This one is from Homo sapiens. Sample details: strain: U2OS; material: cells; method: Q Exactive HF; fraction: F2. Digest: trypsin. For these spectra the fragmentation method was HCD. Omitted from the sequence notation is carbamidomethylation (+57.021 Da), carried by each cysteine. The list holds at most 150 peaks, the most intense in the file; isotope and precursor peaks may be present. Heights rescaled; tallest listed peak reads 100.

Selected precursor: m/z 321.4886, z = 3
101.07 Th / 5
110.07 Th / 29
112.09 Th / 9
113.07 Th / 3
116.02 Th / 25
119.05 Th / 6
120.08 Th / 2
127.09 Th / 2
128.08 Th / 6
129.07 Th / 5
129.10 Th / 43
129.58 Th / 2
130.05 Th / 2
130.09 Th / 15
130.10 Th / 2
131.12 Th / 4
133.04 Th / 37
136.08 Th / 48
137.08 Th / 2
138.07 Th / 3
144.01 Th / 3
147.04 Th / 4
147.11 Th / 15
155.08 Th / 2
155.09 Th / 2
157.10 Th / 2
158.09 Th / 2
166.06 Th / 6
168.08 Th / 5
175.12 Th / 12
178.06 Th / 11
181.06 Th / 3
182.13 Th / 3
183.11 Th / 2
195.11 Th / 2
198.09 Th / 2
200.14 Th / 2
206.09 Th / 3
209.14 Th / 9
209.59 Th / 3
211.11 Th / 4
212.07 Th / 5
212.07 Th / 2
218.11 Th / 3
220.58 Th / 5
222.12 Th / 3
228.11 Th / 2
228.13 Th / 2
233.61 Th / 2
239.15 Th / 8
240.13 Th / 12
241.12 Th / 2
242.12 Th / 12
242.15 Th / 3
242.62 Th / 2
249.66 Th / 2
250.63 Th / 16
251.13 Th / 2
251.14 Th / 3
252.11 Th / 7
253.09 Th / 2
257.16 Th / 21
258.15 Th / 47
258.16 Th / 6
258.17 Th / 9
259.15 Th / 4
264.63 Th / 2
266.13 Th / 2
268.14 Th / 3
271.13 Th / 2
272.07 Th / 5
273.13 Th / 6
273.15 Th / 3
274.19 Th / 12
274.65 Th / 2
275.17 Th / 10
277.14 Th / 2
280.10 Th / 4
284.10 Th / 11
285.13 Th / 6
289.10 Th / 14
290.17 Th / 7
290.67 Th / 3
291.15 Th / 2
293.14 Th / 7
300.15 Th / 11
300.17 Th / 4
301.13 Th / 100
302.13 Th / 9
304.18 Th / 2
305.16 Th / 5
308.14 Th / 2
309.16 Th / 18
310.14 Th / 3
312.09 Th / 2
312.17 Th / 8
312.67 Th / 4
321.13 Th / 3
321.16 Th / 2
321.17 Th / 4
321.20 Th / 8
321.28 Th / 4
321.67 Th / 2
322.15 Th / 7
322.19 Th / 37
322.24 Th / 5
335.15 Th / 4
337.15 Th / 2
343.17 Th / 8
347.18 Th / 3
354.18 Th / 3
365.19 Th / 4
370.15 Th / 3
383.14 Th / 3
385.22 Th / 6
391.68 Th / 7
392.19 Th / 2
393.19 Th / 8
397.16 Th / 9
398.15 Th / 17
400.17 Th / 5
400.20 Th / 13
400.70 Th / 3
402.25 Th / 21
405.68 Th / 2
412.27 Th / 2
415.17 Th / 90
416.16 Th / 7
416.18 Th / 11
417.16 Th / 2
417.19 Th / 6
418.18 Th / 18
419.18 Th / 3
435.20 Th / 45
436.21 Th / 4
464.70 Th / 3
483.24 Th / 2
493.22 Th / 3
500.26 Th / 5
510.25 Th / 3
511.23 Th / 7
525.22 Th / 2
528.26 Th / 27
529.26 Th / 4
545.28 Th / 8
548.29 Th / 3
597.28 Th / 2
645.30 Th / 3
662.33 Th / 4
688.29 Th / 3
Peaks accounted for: immonium Q 101.07; immonium H 110.07; y1-H2O 129.10; y2-NH3^2 129.58; y1-NH3 130.09; immonium C(cam) 133.04; immonium Y 136.08; immonium Y M+1 137.08; y1 147.11; NL-CO internal 200.14; y3-NH3^2 209.59; y3^2 218.11; NL internal 228.13; HN internal 252.11; y2-H2O 257.16; y2-NH3 258.15; y2-NH3 M+1 259.15; b4^2 264.63; y4-NH3^2 266.13; a2 273.13; y4^2 274.65; y2 275.17; CQ internal 289.10; b2 301.13; b2 M+1 302.13; HNL internal 365.19; y6-NH3^2 391.68; y6-NH3^2 M+1 392.19; b3-H2O 397.16; b3-NH3 398.15; b6-NH3^2 400.17; y6^2 400.20; y6^2 M+1 400.70; b3 415.17; b3 M+1 416.18; y3-H2O 417.19; y3-NH3 418.18; y3-NH3 M+1 419.18; y3 435.20; y3 M+1 436.21; a4 500.26; b4-H2O 510.25; b4-NH3 511.23; HNLC internal 525.22; b4 528.26; b4 M+1 529.26; y4 548.29; y5-NH3 645.30; y5 662.33; b5 688.29
Suggested sequence: YHNLCQK, 99%
Modified residues: only the fixed ones | Theoretical neutral mass: 961.4440 Da | Error: -0.0 ppm | Share of listed intensity explained: 58% | Taxon: Homo sapiens | Precursor neutral mass: 961.444 Da